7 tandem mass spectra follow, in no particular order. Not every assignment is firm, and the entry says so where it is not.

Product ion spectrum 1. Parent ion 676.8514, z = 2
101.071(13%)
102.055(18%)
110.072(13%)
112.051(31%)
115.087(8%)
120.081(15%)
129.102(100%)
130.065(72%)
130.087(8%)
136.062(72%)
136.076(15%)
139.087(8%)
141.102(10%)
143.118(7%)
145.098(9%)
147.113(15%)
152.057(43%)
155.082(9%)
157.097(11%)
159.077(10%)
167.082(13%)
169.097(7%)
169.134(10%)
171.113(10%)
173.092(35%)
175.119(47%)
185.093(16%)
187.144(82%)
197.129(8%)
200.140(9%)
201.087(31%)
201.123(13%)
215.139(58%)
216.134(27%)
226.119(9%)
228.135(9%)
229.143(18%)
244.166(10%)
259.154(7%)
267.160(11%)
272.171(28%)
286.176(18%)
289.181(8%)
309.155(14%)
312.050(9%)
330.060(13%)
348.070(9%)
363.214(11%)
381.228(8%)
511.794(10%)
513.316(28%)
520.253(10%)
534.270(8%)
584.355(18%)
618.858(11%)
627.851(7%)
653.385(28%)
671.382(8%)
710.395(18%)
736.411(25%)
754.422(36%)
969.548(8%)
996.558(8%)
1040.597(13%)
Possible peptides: {"TLASKTS[Phospho]APQLR": "60%", "TLASKT[Phospho]SAPQLR": "35%"}
Fragment ions (top candidate):
101.071(13%) <immonium Q>
102.055(18%) <none>
110.072(13%) <none>
112.051(31%) <none>
115.087(8%) <none>
120.081(15%) <none>
129.102(100%) <none>
130.065(72%) <none>
130.087(8%) <none>
136.062(72%) <none>
136.076(15%) <none>
139.087(8%) <none>
141.102(10%) <none>
143.118(7%) <none>
145.098(9%) <none>
147.113(15%) <none>
152.057(43%) <none>
155.082(9%) <none>
157.097(11%) <none>
159.077(10%) <none>
167.082(13%) <none>
169.097(7%) <none>
169.134(10%) <none>
171.113(10%) <none>
173.092(35%) <none>
175.119(47%) <y1>
185.093(16%) <none>
187.144(82%) <a2>
197.129(8%) <b2-18>
200.140(9%) <none>
201.087(31%) <none>
201.123(13%) <none>
215.139(58%) <b2>
216.134(27%) <none>
226.119(9%) <none>
228.135(9%) <none>
229.143(18%) <none>
244.166(10%) <none>
259.154(7%) <none>
267.160(11%) <none>
272.171(28%) <none>
286.176(18%) <b3>
289.181(8%) <none>
309.155(14%) <none>
312.050(9%) <none>
330.060(13%) <none>
348.070(9%) <none>
363.214(11%) <none>
381.228(8%) <none>
511.794(10%) <none>
513.316(28%) <y4>
520.253(10%) <none>
534.270(8%) <y9^2>
584.355(18%) <y5>
618.858(11%) <none>
627.851(7%) <none>
653.385(28%) <none>
671.382(8%) <b7-98>
710.395(18%) <none>
736.411(25%) <none>
754.422(36%) <y7-98>
969.548(8%) <y9-98>
996.558(8%) <none>
1040.597(13%) <y10-98>

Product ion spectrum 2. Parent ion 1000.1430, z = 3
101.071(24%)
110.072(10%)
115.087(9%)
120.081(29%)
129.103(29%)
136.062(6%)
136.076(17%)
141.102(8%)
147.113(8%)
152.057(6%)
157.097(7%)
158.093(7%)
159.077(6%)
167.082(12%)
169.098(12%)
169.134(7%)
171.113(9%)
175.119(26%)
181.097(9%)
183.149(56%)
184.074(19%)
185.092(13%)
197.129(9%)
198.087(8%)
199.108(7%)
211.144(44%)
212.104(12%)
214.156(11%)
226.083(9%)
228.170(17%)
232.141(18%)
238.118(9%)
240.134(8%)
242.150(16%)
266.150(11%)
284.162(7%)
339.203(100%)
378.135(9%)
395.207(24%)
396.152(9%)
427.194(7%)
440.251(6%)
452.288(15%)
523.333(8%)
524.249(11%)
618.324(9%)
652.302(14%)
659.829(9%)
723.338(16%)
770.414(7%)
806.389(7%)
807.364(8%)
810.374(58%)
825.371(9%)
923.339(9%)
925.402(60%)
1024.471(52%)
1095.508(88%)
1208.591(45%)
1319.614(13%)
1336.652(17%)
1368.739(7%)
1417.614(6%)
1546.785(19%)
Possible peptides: {"QNS[Phospho]TATKEPSVAGTPLQIAVDSAQEYGR": "40%", "QNST[Phospho]ATKEPSVAGTPLQIAVDSAQEYGR": "20%", "QNSTAT[Phospho]KEPSVAGTPLQIAVDSAQEYGR": "15%", "QNSTATKEPSVAGT[Phospho]PLQIAVDSAQEYGR": "10%", "another sequence or form": "15%"}
Fragment ions (top candidate):
101.071(24%) <a1>
110.072(10%) <none>
115.087(9%) <none>
120.081(29%) <none>
129.103(29%) <none>
136.062(6%) <none>
136.076(17%) <immonium Y>
141.102(8%) <none>
147.113(8%) <none>
152.057(6%) <none>
157.097(7%) <int(PS-28)>
158.093(7%) <y1-17>
159.077(6%) <int(GT)>
167.082(12%) <int(PS-18)>
169.098(12%) <none>
169.134(7%) <none>
171.113(9%) <int(VA)>
175.119(26%) <y1>
181.097(9%) <int(TP-18)>
183.149(56%) <int(PL-28)>
184.074(19%) <none>
185.092(13%) <int(PS)>
197.129(9%) <none>
198.087(8%) <none>
199.108(7%) <int(TP)>
211.144(44%) <int(PL)>
212.104(12%) <none>
214.156(11%) <int(LQ-28)>
226.083(9%) <b2-17>
228.170(17%) <none>
232.141(18%) <y2>
238.118(9%) <none>
240.134(8%) <none>
242.150(16%) <int(LQ)>
266.150(11%) <int(PSV-18)>
284.162(7%) <int(PSV)>
339.203(100%) <int(PLQ)>
378.135(9%) <none>
395.207(24%) <y3>
396.152(9%) <none>
427.194(7%) <none>
440.251(6%) <int(TPLQ)>
452.288(15%) <int(PLQI)>
523.333(8%) <none>
524.249(11%) <y4>
618.324(9%) <none>
652.302(14%) <y5>
659.829(9%) <y12-18^2>
723.338(16%) <y6>
770.414(7%) <none>
806.389(7%) <none>
807.364(8%) <none>
810.374(58%) <y7>
825.371(9%) <none>
923.339(9%) <none>
925.402(60%) <y8>
1024.471(52%) <y9>
1095.508(88%) <y10>
1208.591(45%) <y11>
1319.614(13%) <y12-17>
1336.652(17%) <y12>
1368.739(7%) <none>
1417.614(6%) <none>
1546.785(19%) <y14>

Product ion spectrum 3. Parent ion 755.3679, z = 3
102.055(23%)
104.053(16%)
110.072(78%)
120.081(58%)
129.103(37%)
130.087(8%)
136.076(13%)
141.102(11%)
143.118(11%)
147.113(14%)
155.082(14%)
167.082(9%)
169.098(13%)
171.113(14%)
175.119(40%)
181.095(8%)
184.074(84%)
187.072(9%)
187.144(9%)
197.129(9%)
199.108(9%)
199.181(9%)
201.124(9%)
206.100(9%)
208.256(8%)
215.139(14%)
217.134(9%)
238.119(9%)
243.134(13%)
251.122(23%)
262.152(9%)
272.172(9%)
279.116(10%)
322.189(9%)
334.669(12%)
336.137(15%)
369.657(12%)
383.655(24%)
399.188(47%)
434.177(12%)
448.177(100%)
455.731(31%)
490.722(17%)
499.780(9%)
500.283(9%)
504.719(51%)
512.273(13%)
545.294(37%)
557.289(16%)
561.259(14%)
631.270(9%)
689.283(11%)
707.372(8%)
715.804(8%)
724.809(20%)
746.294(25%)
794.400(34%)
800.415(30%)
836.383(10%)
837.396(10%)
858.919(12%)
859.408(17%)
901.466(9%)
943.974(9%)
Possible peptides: {"RYS[Phospho]AAHELLIETPSAPTAEK": "90%"}
Formula: C96H155N26O35P | Precursor mass error: -3.0 ppm
Fragment ions:
102.055(23%) <immonium E>
104.053(16%) <none>
110.072(78%) <immonium H>
120.081(58%) <none>
129.103(37%) <y1-18>
130.087(8%) <y1-17>
136.076(13%) <immonium Y>
141.102(11%) <none>
143.118(11%) <none>
147.113(14%) <y1>
155.082(14%) <none>
167.082(9%) <none>
169.098(13%) <none>
171.113(14%) <none>
175.119(40%) <none>
181.095(8%) <none>
184.074(84%) <none>
187.072(9%) <none>
187.144(9%) <none>
197.129(9%) <none>
199.108(9%) <none>
199.181(9%) <none>
201.124(9%) <none>
206.100(9%) <none>
208.256(8%) <none>
215.139(14%) <none>
217.134(9%) <none>
238.119(9%) <none>
243.134(13%) <none>
251.122(23%) <none>
262.152(9%) <none>
272.172(9%) <none>
279.116(10%) <none>
322.189(9%) <none>
334.669(12%) <b6-98^2>
336.137(15%) <none>
369.657(12%) <none>
383.655(24%) <b6^2>
399.188(47%) <b7-98^2>
434.177(12%) <none>
448.177(100%) <b7^2>
455.731(31%) <b8-98^2>
490.722(17%) <none>
499.780(9%) <none>
500.283(9%) <none>
504.719(51%) <b8^2>
512.273(13%) <b9-98^2>
545.294(37%) <y5>
557.289(16%) <none>
561.259(14%) <b9^2>
631.270(9%) <none>
689.283(11%) <none>
707.372(8%) <none>
715.804(8%) <none>
724.809(20%) <none>
746.294(25%) <none>
794.400(34%) <none>
800.415(30%) <y8>
836.383(10%) <none>
837.396(10%) <none>
858.919(12%) <none>
859.408(17%) <none>
901.466(9%) <y9>
943.974(9%) <none>

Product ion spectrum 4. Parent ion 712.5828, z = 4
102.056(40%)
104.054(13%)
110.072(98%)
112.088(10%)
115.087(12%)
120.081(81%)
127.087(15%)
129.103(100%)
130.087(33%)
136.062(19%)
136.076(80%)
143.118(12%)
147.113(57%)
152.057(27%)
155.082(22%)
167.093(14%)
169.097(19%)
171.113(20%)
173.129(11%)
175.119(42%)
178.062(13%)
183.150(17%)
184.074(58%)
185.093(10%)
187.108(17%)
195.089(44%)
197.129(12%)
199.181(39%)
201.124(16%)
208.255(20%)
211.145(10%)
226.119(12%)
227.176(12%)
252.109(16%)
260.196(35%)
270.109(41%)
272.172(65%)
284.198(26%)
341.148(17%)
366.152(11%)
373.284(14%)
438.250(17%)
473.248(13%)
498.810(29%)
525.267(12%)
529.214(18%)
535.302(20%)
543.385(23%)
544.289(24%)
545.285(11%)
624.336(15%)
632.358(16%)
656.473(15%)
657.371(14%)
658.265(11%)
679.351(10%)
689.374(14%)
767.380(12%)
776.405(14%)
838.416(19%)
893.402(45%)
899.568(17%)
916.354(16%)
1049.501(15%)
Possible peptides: {"GHGNYEEEPT[Phospho]MRPAMAPGDALAVLIK": "99%"}
Formula: C120H192N33O41PS2 | Precursor mass error: -3.9 ppm
Fragment ions:
102.056(40%) <immonium E>
104.054(13%) <immonium M>
110.072(98%) <immonium H>
112.088(10%) <immonium R-17>
115.087(12%) <none>
120.081(81%) <none>
127.087(15%) <none>
129.103(100%) <y1-18>
130.087(33%) <y1-17>
136.062(19%) <none>
136.076(80%) <immonium Y>
143.118(12%) <none>
147.113(57%) <y1>
152.057(27%) <none>
155.082(22%) <none>
167.093(14%) <a2>
169.097(19%) <none>
171.113(20%) <none>
173.129(11%) <none>
175.119(42%) <none>
178.062(13%) <none>
183.150(17%) <none>
184.074(58%) <none>
185.093(10%) <none>
187.108(17%) <none>
195.089(44%) <b2>
197.129(12%) <none>
199.181(39%) <none>
201.124(16%) <none>
208.255(20%) <none>
211.145(10%) <none>
226.119(12%) <int(APG)>
227.176(12%) <none>
252.109(16%) <b3>
260.196(35%) <y2>
270.109(41%) <int(PGD)>
272.172(65%) <none>
284.198(26%) <int(LAV)>
341.148(17%) <int(APGD)>
366.152(11%) <b4>
373.284(14%) <y3>
438.250(17%) <none>
473.248(13%) <none>
498.810(29%) <y10^2>
525.267(12%) <int(PGDALA)>
529.214(18%) <b5>
535.302(20%) <none>
543.385(23%) <y5>
544.289(24%) <none>
545.285(11%) <none>
624.336(15%) <none>
632.358(16%) <none>
656.473(15%) <y6>
657.371(14%) <none>
658.265(11%) <b6>
679.351(10%) <none>
689.374(14%) <none>
767.380(12%) <none>
776.405(14%) <none>
838.416(19%) <none>
893.402(45%) <none>
899.568(17%) <y9>
916.354(16%) <b8>
1049.501(15%) <none>

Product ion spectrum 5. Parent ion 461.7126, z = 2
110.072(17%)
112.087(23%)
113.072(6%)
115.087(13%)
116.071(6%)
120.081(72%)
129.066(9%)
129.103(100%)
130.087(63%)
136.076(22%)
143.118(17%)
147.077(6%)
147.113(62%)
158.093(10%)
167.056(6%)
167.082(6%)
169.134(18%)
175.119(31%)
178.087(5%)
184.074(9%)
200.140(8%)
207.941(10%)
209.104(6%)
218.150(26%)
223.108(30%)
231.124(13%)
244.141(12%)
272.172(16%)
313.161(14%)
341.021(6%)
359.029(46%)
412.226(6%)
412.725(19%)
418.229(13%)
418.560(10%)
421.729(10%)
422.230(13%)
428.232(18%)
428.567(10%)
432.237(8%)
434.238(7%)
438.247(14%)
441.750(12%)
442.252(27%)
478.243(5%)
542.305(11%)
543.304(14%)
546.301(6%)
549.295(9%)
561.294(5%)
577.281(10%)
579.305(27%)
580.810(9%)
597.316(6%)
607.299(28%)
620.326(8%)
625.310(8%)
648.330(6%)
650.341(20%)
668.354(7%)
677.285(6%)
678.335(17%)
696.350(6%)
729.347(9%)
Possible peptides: {"RSS[Phospho]FFAK": "90%", "RS[Phospho]SFFAK": "10%"}
Formula: C39H60N11O13P | Precursor mass error: -0.3 ppm
Fragment ions (top candidate):
110.072(17%) <none>
112.087(23%) <immonium R-17>
113.072(6%) <none>
115.087(13%) <none>
116.071(6%) <none>
120.081(72%) <immonium F>
129.066(9%) <none>
129.103(100%) <y1-18>
130.087(63%) <y1-17>
136.076(22%) <none>
143.118(17%) <none>
147.077(6%) <none>
147.113(62%) <y1>
158.093(10%) <none>
167.056(6%) <none>
167.082(6%) <none>
169.134(18%) <none>
175.119(31%) <none>
178.087(5%) <none>
184.074(9%) <none>
200.140(8%) <y2-18>
207.941(10%) <none>
209.104(6%) <none>
218.150(26%) <y2>
223.108(30%) <none>
231.124(13%) <none>
244.141(12%) <b2>
272.172(16%) <none>
313.161(14%) <b3-98>
341.021(6%) <none>
359.029(46%) <none>
412.226(6%) <none>
412.725(19%) <prec-98^2>
418.229(13%) <none>
418.560(10%) <none>
421.729(10%) <none>
422.230(13%) <none>
428.232(18%) <none>
428.567(10%) <none>
432.237(8%) <none>
434.238(7%) <none>
438.247(14%) <none>
441.750(12%) <none>
442.252(27%) <none>
478.243(5%) <none>
542.305(11%) <none>
543.304(14%) <none>
546.301(6%) <none>
549.295(9%) <none>
561.294(5%) <none>
577.281(10%) <none>
579.305(27%) <none>
580.810(9%) <none>
597.316(6%) <none>
607.299(28%) <b5-98>
620.326(8%) <none>
625.310(8%) <none>
648.330(6%) <none>
650.341(20%) <none>
668.354(7%) <none>
677.285(6%) <none>
678.335(17%) <b6-98>
696.350(6%) <none>
729.347(9%) <none>

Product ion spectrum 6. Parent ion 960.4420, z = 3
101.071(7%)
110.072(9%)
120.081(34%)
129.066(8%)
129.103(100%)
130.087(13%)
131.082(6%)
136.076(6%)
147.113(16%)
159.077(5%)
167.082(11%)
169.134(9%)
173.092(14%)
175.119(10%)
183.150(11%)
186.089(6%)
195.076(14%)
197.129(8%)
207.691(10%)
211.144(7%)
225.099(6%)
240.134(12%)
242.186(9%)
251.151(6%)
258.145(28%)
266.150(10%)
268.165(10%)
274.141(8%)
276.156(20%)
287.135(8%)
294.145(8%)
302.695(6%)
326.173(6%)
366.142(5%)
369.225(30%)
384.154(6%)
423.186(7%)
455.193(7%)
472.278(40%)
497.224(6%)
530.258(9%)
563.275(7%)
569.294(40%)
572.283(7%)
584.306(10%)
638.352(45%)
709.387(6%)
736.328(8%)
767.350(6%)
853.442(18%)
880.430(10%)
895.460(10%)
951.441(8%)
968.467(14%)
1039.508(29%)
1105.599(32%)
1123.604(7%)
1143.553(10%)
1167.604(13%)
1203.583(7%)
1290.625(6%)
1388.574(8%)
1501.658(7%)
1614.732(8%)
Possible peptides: {"GAGTNAASHLYDDDLLKADGSAPS[Phospho]PVEK": "99%"}
Formula: C119H188N33O48P | Precursor mass error: +0.7 ppm
Fragment ions:
101.071(7%) <a2>
110.072(9%) <immonium H>
120.081(34%) <none>
129.066(8%) <b2>
129.103(100%) <y1-18>
130.087(13%) <y1-17>
131.082(6%) <int(GT-28)>
136.076(6%) <immonium Y>
147.113(16%) <y1>
159.077(5%) <int(GT)>
167.082(11%) <none>
169.134(9%) <int(PV-28)>
173.092(14%) <none>
175.119(10%) <none>
183.150(11%) <none>
186.089(6%) <b3>
195.076(14%) <none>
197.129(8%) <int(PV)>
207.691(10%) <none>
211.144(7%) <none>
225.099(6%) <int(SH)>
240.134(12%) <none>
242.186(9%) <int(LK)>
251.151(6%) <int(HL)>
258.145(28%) <y2-18>
266.150(10%) <none>
268.165(10%) <none>
274.141(8%) <none>
276.156(20%) <y2>
287.135(8%) <b4>
294.145(8%) <none>
302.695(6%) <none>
326.173(6%) <int(PVE)>
366.142(5%) <none>
369.225(30%) <none>
384.154(6%) <b5-17>
423.186(7%) <none>
455.193(7%) <b6-17>
472.278(40%) <y4>
497.224(6%) <none>
530.258(9%) <none>
563.275(7%) <none>
569.294(40%) <none>
572.283(7%) <none>
584.306(10%) <y12-98^2>
638.352(45%) <y6-98>
709.387(6%) <y7-98>
736.328(8%) <y6>
767.350(6%) <b9>
853.442(18%) <y9-98>
880.430(10%) <b10>
895.460(10%) <none>
951.441(8%) <none>
968.467(14%) <y10-98>
1039.508(29%) <y11-98>
1105.599(32%) <none>
1123.604(7%) <none>
1143.553(10%) <none>
1167.604(13%) <y12-98>
1203.583(7%) <none>
1290.625(6%) <none>
1388.574(8%) <b14>
1501.658(7%) <b15>
1614.732(8%) <b16>

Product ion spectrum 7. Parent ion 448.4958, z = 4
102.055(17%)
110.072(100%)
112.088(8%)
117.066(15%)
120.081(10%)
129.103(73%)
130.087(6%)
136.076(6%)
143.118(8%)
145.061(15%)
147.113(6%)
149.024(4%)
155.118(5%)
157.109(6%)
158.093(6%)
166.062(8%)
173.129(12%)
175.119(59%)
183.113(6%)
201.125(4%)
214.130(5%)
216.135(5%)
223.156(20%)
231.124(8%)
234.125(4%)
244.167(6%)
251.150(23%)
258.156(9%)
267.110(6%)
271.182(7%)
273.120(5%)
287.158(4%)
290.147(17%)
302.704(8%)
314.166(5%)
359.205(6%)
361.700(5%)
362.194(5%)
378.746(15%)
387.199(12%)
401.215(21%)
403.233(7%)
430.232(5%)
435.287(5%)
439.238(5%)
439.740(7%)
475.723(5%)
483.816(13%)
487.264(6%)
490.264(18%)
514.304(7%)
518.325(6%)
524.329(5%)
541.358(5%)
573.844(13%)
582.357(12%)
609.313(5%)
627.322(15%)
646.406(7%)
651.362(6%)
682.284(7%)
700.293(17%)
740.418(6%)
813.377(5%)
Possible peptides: {"SGSGIKQS[Phospho]PISKPIRR": "99%"}
Formula: C73H132N25O25P | Precursor mass error: -1.3 ppm
Fragment ions:
102.055(17%) <none>
110.072(100%) <none>
112.088(8%) <immonium R-17>
117.066(15%) <a2>
120.081(10%) <none>
129.103(73%) <none>
130.087(6%) <none>
136.076(6%) <none>
143.118(8%) <none>
145.061(15%) <b2>
147.113(6%) <none>
149.024(4%) <none>
155.118(5%) <none>
157.109(6%) <y1-18>
158.093(6%) <y1-17>
166.062(8%) <none>
173.129(12%) <none>
175.119(59%) <y1>
183.113(6%) <none>
201.125(4%) <none>
214.130(5%) <none>
216.135(5%) <none>
223.156(20%) <none>
231.124(8%) <none>
234.125(4%) <none>
244.167(6%) <none>
251.150(23%) <none>
258.156(9%) <none>
267.110(6%) <none>
271.182(7%) <y4^2>
273.120(5%) <none>
287.158(4%) <none>
290.147(17%) <none>
302.704(8%) <none>
314.166(5%) <none>
359.205(6%) <none>
361.700(5%) <none>
362.194(5%) <none>
378.746(15%) <y6^2>
387.199(12%) <none>
401.215(21%) <none>
403.233(7%) <none>
430.232(5%) <none>
435.287(5%) <y7^2>
439.238(5%) <none>
439.740(7%) <none>
475.723(5%) <none>
483.816(13%) <y8^2>
487.264(6%) <none>
490.264(18%) <none>
514.304(7%) <none>
518.325(6%) <y9-98^2>
524.329(5%) <y4-17>
541.358(5%) <y4>
573.844(13%) <none>
582.357(12%) <y10-98^2>
609.313(5%) <none>
627.322(15%) <none>
646.406(7%) <y11-98^2>
651.362(6%) <none>
682.284(7%) <none>
700.293(17%) <none>
740.418(6%) <none>
813.377(5%) <none>

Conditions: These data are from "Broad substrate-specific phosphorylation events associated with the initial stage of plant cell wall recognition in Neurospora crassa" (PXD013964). Source organism: Neurospora crassa. Digestion: trypsin. Spectrometer: Q Exactive.